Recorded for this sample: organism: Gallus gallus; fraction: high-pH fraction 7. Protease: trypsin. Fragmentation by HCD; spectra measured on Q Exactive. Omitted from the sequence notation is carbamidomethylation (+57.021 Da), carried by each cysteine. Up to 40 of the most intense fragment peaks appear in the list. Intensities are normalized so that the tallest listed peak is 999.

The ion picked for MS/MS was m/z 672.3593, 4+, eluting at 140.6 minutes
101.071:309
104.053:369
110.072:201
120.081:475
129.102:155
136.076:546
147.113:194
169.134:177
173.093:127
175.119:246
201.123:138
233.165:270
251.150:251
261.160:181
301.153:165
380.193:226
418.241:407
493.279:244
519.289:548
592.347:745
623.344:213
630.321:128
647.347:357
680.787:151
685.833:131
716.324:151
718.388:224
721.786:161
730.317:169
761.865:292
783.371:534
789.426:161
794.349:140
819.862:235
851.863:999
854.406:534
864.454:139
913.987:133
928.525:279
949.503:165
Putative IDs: {"LHELVPSTAEVSVHIDVAAAQTGVSR": 0.90}
Formula: C116H192N34O39 | Calculated monoisotopic mass: 2685.4086 Da | Bonds covered: 12 of 25 | From protein: Mannosyltransferase (ALG12, F1P077) | Protein's organism: Gallus gallus | Measured neutral mass: 2685.408 Da
Assignments: [(101.071, "Imm-Q"), (110.072, "Imm-H"), (175.119, "y1"), (251.150, "b2"), (301.153, "internal AQT"), (380.193, "b3"), (418.241, "y4"), (493.279, "b4"), (519.289, "y5"), (592.347, "b5"), (630.321, "y6-NH3"), (647.347, "y6"), (718.388, "y7"), (789.426, "y8"), (864.454, "b16 2+"), (913.987, "b17 2+"), (949.503, "b18 2+")]